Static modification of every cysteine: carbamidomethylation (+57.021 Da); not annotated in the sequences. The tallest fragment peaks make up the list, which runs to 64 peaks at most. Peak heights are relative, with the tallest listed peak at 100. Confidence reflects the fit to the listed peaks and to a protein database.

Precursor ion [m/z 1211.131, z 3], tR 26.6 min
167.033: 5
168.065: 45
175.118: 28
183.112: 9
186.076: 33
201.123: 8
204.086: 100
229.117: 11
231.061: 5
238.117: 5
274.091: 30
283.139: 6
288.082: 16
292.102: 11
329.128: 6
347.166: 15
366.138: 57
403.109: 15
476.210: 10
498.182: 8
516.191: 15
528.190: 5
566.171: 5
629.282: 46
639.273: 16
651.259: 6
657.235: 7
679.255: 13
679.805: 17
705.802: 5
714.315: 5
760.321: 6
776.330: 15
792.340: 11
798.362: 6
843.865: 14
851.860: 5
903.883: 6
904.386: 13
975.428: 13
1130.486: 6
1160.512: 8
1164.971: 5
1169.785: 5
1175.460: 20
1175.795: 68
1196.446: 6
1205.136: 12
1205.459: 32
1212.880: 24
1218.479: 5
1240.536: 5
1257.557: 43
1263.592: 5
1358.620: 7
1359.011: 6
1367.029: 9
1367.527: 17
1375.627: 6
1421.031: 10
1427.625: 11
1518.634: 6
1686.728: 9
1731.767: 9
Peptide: unidentified
Measured neutral mass: 3630.371 Da

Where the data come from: Cleavage enzyme: trypsin. Fragment ions were generated by HCD.